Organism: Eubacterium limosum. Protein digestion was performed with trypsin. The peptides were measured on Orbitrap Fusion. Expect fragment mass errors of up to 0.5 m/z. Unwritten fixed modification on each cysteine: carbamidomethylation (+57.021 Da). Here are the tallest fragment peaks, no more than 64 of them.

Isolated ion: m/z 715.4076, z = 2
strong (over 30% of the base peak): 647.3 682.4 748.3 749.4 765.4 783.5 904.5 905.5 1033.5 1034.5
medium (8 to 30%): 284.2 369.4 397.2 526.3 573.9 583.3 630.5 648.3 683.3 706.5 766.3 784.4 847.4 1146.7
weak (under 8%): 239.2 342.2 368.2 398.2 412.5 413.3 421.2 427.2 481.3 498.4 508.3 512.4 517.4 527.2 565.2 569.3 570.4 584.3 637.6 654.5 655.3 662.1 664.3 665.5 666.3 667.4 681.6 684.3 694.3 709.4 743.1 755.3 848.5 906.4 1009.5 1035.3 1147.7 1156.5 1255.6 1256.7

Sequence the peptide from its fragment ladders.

The neutral mass is 1428.801 Da for the 2+ precursor at m/z 715.4076.

With water plus a proton (19.018) as the starting point, the y ladder from the C-terminus reads:
y? 421.2: +402.2 = a gap, left open
y? 647.3: +226.1 = maybe E + P, or L/I + L/I; order not shown
y? 748.3: +101.0 = T
y? 847.4: +99.1 = V
y? 904.5: +57.1 = G
y? 1033.5: +129.0 = E
y? 1146.7: +113.2 = L/I
From the final y ion to the full peptide (MH+): 283.1 = maybe P + W; order not shown

b ladder as read from the N-terminus, with a proton (1.007) as the base:
b? 284.2: +283.2 = maybe P + W; order not shown
b? 397.2: +113.0 = L/I
b? 526.3: +129.1 = E
b? 583.3: +57.0 = G
b? 682.4: +99.1 = V
b? 783.5: +101.1 = T
b? 1009.5: +226.0 = maybe E + P, or L/I + L/I; order not shown
b? 1156.5: +147.0 = F
b? 1255.6: +99.1 = V
Gap from the last b ion to MH+ - H2O: 156.2 = R

The steps fix <gap 283.2>LEGVT<gap 226.0>FVR, where a mass stands for residues that they leave open. I and L are not distinguished.

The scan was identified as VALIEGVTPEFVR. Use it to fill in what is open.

VAL accounts for the 283.2 gap (calc. 283.190).
PE accounts for the 226.0 gap (calc. 226.095).
Total: 1428.798 Da calculated, 1428.801 Da from the precursor.

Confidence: high
Annotated peaks: 284.2 b3; 369.4 a4; 397.2 b4; 398.2 b4 iso1; 421.2 y3; 498.4 a5; 517.4 y9++; 526.3 b5; 527.2 b5 iso1; 573.9 y10++; 583.3 b6; 584.3 b6 iso1; 630.5 y11++; 647.3 y5; 648.3 y5 iso1; 664.3 b7-H2O; 682.4 b7; 683.3 b7 iso1; 706.5 precursor-H2O++; 748.3 y6; 749.4 y6 iso1; 765.4 b8-H2O; 766.3 b8-H2O iso1; 783.5 b8; 784.4 b8 iso1; 847.4 y7; 848.5 y7 iso1; 904.5 y8; 905.5 y8 iso1; 1009.5 b10; 1033.5 y9; 1034.5 y9 iso1; 1146.7 y10; 1147.7 y10 iso1; 1156.5 b11; 1255.6 b12; 1256.7 b12 iso1